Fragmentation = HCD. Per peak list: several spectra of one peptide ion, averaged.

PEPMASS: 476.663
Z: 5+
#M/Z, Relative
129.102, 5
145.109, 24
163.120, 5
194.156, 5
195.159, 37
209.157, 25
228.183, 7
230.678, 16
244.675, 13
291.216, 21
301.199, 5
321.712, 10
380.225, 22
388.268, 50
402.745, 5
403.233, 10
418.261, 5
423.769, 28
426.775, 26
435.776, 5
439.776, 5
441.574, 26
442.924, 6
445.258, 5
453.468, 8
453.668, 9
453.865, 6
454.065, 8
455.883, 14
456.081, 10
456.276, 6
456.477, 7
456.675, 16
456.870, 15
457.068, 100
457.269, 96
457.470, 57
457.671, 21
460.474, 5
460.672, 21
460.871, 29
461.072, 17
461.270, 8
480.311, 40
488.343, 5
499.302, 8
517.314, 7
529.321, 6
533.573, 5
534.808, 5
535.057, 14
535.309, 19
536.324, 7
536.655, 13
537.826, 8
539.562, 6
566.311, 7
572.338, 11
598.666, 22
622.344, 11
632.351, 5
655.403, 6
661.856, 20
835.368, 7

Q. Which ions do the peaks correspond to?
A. 457.07 [precursor-H3PO4(5+)] | 457.27 [precursor-H3PO4(5+)+i] | 457.47 [precursor-H3PO4(5+)+2i] | 388.27 [y2] | 480.31 [y6(2+)] | 423.77 [y5(2+)] | 209.16 [b1(2+)] | 145.11 [whole tag] | 380.23 [b8(3+)] | 457.67 [precursor-H3PO4(5+)+3i] | 291.22 [y1] | 661.86 [b10-H3PO4(2+)] | 244.68 [b2(2+)] | 572.34 [y8-H3PO4(2+)] | 321.71 [b4(2+)] | 499.30 [y3-H2O] | 537.83 [y7(2+)] | 517.31 [y3] | 439.78 [b6-NH3(2+)] | 488.34 [b2]

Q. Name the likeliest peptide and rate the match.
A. [+144.1021]-K[+144.1021]APGPRQDS[+79.9663]DLGK[+144.1021]EPK[+144.1021] (0.99)

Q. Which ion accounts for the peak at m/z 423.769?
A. The ion observed at m/z 423.769 is y5(2+). It represents the last 5 residues (GKEPK), charge 2+.

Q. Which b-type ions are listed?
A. b1, b2, b4 and b8.